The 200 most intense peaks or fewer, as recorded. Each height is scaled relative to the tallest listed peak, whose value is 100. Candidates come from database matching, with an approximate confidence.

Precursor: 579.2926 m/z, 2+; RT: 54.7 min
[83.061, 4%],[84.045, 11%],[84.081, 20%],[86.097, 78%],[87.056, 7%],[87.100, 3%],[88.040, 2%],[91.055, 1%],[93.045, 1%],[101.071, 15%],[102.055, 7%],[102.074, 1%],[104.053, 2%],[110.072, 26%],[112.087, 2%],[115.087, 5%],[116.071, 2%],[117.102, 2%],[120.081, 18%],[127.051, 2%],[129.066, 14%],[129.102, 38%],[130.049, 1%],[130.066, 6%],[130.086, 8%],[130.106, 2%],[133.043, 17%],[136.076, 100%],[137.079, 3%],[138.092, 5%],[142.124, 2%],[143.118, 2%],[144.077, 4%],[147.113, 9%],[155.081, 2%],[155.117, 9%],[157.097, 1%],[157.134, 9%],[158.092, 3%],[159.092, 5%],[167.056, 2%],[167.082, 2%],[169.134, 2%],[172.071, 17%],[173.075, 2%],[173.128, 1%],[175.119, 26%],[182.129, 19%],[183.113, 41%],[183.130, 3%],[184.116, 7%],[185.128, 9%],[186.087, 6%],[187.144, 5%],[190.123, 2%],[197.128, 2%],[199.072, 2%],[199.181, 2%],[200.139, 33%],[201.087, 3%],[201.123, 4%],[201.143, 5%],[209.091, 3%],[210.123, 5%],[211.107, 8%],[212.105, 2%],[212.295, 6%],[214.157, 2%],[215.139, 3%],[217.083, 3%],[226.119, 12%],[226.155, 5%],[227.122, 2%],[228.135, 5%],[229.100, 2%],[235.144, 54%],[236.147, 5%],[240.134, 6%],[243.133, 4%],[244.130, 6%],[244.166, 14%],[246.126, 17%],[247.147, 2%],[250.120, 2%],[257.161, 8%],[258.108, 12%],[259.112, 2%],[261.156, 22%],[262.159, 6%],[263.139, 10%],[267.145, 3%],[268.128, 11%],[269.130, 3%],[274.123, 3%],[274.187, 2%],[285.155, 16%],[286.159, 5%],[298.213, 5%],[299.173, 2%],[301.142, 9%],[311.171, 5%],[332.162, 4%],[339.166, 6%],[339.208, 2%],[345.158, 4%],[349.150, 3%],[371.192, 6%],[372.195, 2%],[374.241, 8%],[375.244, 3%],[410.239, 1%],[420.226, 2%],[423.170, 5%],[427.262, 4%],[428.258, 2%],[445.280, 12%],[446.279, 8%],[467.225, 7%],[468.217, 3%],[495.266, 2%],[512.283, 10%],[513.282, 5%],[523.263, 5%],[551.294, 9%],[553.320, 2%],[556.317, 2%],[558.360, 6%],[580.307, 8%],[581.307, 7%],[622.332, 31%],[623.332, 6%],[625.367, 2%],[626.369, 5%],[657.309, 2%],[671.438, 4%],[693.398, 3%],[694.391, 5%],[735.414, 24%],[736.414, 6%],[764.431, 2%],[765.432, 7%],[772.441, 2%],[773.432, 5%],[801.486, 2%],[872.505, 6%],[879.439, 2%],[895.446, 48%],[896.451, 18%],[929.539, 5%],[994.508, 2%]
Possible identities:
#1 YVC[+57.0215]LANYVR: confident
Elemental formula: C52H80N14O14S
Monoisotopic mass: 1156.5699 Da
Mass error: +0.6 ppm
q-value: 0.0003
From protein: Cellulose biosynthesis protein BcsQ (SAMN04488557_0875, A0A1I7MZP0)
Neutral mass: 1156.571 Da
Order taken from the database: N6-Y7
Peak labels: 175.12 y(1) | 274.19 y(2) | 551.29 y(4) | 622.33 y(5) | 735.41 y(6) | 895.45 y(7) | 994.51 y(8) | 263.14 b(2) | 423.17 b(3) | 158.09 y(1)-NH3 | 257.16 y(2)-NH3 | 420.23 y(3)-NH3 | 235.14 a(2) | 299.17 internal LAN | 345.16 internal C[+57.0215]LA | 349.15 internal ANY | 86.10 immonium L/I | 87.06 immonium N | 112.09 immonium R-NH3 | 133.04 immonium C(cam) | 136.08 immonium Y | 87.10 immonium L/I M+1 | 137.08 immonium Y M+1 | 236.15 a(2) M+1 | 623.33 y(5) M+1 | 736.41 y(6) M+1 | 896.45 y(7) M+1

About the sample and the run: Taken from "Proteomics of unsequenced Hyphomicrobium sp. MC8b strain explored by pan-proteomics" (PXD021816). Material from Hyphomicrobium sp. MC8b was analysed. Recorded for this sample: strain: MC8b; material: cells; medium: mineral minimal medium; time: exponential phase; genome: PRJEB40967. Peptides were generated by digestion with trypsin. Acquisition was done on Q Exactive HF.